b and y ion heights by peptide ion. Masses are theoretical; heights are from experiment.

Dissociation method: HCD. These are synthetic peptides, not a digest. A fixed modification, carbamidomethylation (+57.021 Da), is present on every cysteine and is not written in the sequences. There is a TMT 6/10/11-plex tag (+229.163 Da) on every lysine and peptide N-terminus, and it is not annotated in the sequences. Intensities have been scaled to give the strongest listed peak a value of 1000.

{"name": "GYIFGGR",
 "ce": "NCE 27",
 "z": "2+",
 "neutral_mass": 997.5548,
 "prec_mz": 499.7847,
 "peaks": {"175.119": [1000, "y1"],"232.140": [70, "y2"],"287.192": [240, "b1"],"289.162": [120, "y3"],"436.230": [220, "y4"],"450.255": [410, "b2"],"549.314": [170, "y5"],"563.339": [830, "b3"],"710.407": [540, "b4"],"712.378": [100, "y6"],"767.429": [320, "b5"],"824.450": [380, "b6"]}}

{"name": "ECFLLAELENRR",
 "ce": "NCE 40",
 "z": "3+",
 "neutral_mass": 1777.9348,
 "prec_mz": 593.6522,
 "peaks": {"166.114": [20, "y2 2+"],"175.119": [480, "y1"],"223.135": [250, "y3 2+"],"287.656": [20, "y4 2+"],"331.220": [90, "y2"],"344.198": [240, "y5 2+"],"359.213": [180, "b1"],"408.720": [30, "y6 2+"],"444.238": [70, "y7 2+"],"445.263": [70, "y3"],"500.780": [60, "y8 2+"],"519.243": [810, "b2"],"574.306": [60, "y4"],"630.857": [40, "y10 2+"],"666.312": [1000, "b3"],"687.390": [80, "y5"],"710.872": [110, "y11 2+"],"779.396": [720, "b4"],"802.919": [40, "b11 2+"],"816.432": [50, "y6"],"887.469": [110, "y7"],"892.480": [240, "b5"],"963.517": [120, "b6"],"1000.553": [60, "y8"],"1092.560": [90, "b7"],"1113.637": [20, "y9"],"1205.644": [10, "b8"],"1260.706": [10, "y10"],"1334.686": [10, "b9"],"1448.729": [10, "b10"]}}

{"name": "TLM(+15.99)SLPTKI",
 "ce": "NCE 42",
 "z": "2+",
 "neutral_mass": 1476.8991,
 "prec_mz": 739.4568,
 "peaks": {"331.218": [500, "b1"],"344.234": [10, "y4 2+"],"444.302": [320, "b2"],"489.360": [210, "y2"],"590.407": [60, "y3"],"591.337": [60, "b3"],"678.369": [90, "b4"],"687.460": [1000, "y4"],"791.453": [50, "b5"],"800.544": [160, "y5"],"887.576": [110, "y6"]}}

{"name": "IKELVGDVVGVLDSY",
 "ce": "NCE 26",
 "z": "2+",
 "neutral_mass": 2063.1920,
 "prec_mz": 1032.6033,
 "peaks": {"182.081": [30, "y1"],"269.113": [60, "y2"],"343.254": [20, "b1"],"384.140": [30, "y3"],"497.224": [60, "y4"],"596.293": [20, "y5"],"607.381": [310, "b7 2+"],"653.314": [80, "y6"],"656.916": [220, "b8 2+"],"700.512": [20, "b2"],"706.450": [490, "b9 2+"],"734.961": [570, "b10 2+"],"752.383": [60, "y7"],"784.495": [1000, "b11 2+"],"829.555": [10, "b3"],"841.037": [500, "b12 2+"],"851.451": [20, "y8"],"898.550": [860, "b13 2+"],"942.066": [380, "b14 2+"],"1041.707": [100, "b5"],"1098.729": [10, "b6"],"1213.756": [60, "b7"],"1312.824": [60, "b8"],"1411.892": [60, "b9"],"1567.982": [10, "b11"]}}

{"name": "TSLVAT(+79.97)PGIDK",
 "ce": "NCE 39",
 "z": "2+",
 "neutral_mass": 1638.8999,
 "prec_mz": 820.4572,
 "peaks": {"331.218": [370, "b1"],"376.276": [1000, "y1"],"418.250": [440, "b2"],"491.303": [190, "y2"],"531.334": [590, "b3"],"604.387": [60, "y3"],"630.402": [480, "b4"],"661.408": [130, "y4"],"701.440": [210, "b5"],"758.461": [620, "y5"]}}

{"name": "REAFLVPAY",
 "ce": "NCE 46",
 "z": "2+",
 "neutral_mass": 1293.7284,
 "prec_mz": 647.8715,
 "peaks": {"182.081": [250, "y1"],"253.118": [240, "y2"],"350.171": [200, "y3"],"367.213": [430, "b4 2+"],"386.271": [240, "b1"],"423.755": [230, "b5 2+"],"473.290": [60, "b6 2+"],"515.314": [140, "b2"],"586.351": [320, "b3"],"733.419": [1000, "b4"],"846.503": [560, "b5"],"945.572": [70, "b6"]}}

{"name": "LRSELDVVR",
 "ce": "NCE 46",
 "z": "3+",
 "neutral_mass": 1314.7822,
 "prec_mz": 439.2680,
 "peaks": {"175.119": [1000, "y1"],"250.181": [130, "b2 2+"],"274.187": [170, "y2"],"293.697": [30, "b3 2+"],"343.254": [180, "b1"],"358.219": [320, "b4 2+"],"373.256": [450, "y3"],"414.761": [60, "b5 2+"],"472.274": [640, "b6 2+"],"488.283": [290, "y4"],"601.367": [100, "y5"],"715.430": [70, "b4"],"817.441": [100, "y7"],"943.541": [90, "b6"]}}

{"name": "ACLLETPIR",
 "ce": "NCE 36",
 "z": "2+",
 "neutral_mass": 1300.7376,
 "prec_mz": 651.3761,
 "peaks": {"175.119": [790, "y1"],"288.203": [10, "y2"],"301.207": [310, "b1"],"385.256": [220, "y3"],"461.238": [420, "b2"],"486.303": [780, "y4"],"574.322": [670, "b3"],"615.346": [110, "y5"],"687.406": [580, "b4"],"728.430": [170, "y6"],"816.449": [1000, "b5"],"841.514": [150, "y7"],"917.496": [560, "b6"],"1001.545": [340, "y8"],"1014.549": [30, "b7"]}}

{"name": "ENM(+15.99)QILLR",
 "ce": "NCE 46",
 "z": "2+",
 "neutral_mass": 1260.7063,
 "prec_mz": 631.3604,
 "peaks": {"175.119": [1000, "y1"],"288.203": [110, "y2"],"359.213": [350, "b1"],"401.287": [90, "y3"],"473.256": [440, "b2"],"514.371": [70, "y4"],"620.291": [70, "b3"],"642.430": [130, "y5"],"748.350": [90, "b4"],"861.434": [20, "b5"]}}

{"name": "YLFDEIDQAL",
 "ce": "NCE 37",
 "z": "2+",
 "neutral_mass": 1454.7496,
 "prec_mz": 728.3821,
 "peaks": {"132.102": [80, "y1"],"203.139": [60, "y2"],"393.234": [130, "b1"],"506.318": [250, "b2"],"653.386": [210, "b3"],"768.413": [570, "b4"],"897.456": [1000, "b5"],"1010.540": [100, "b6"],"1125.567": [230, "b7"],"1253.625": [20, "b8"]}}

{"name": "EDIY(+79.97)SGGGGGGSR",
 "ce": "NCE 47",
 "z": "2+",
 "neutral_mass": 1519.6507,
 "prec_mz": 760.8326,
 "peaks": {"175.119": [400, "y1"],"262.151": [70, "y2"],"319.172": [60, "y3"],"359.213": [310, "b1"],"376.194": [70, "y4"],"433.215": [70, "y5"],"474.240": [1000, "b2"],"490.237": [80, "y6"],"547.258": [110, "y7"],"587.324": [230, "b3"],"604.280": [120, "y8"],"691.312": [120, "y9"],"830.353": [80, "b4"],"1047.426": [60, "y11"]}}

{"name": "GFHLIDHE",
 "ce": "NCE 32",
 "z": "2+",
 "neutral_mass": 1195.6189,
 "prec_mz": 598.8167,
 "peaks": {"148.060": [20, "y1"],"285.119": [730, "y2"],"287.192": [40, "b1"],"342.705": [190, "b4 2+"],"399.247": [40, "b5 2+"],"400.146": [480, "y3"],"434.260": [150, "b2"],"456.761": [510, "b6 2+"],"513.230": [130, "y4"],"525.290": [470, "b7 2+"],"571.319": [620, "b3"],"626.314": [70, "y5"],"684.403": [680, "b4"],"763.373": [30, "y6"],"797.487": [450, "b5"],"910.442": [10, "y7"],"912.514": [1000, "b6"]}}

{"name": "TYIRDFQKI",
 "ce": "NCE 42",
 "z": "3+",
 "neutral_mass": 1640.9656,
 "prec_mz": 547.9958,
 "peaks": {"132.102": [150, "y1"],"331.218": [440, "b1"],"382.237": [150, "b4 2+"],"382.747": [50, "y4 2+"],"439.750": [510, "b5 2+"],"440.260": [200, "y5 2+"],"489.360": [710, "y2"],"494.281": [1000, "b2"],"513.284": [70, "b6 2+"],"518.311": [80, "y6 2+"],"574.853": [70, "y7 2+"],"577.314": [80, "b7 2+"],"607.365": [460, "b3"],"617.418": [300, "y3"],"656.385": [150, "y8 2+"],"763.466": [30, "b4"],"764.487": [210, "y4"],"878.493": [60, "b5"],"879.514": [210, "y5"],"1025.562": [40, "b6"],"1153.620": [70, "b7"]}}

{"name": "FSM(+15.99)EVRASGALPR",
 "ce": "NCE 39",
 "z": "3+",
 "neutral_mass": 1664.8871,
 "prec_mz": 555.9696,
 "peaks": {"175.119": [210, "y1"],"272.172": [110, "y2"],"377.239": [70, "b1"],"385.256": [40, "y3"],"414.246": [30, "y8 2+"],"456.293": [40, "y4"],"463.780": [1000, "y9 2+"],"498.263": [20, "b6 2+"],"513.314": [140, "y5"],"528.301": [60, "y10 2+"],"600.346": [190, "y6"],"605.808": [20, "b9 2+"],"611.306": [50, "b3"],"641.327": [100, "b10 2+"],"671.383": [260, "y7"],"697.869": [30, "b11 2+"],"740.349": [80, "b4"],"746.395": [20, "b12 2+"]}}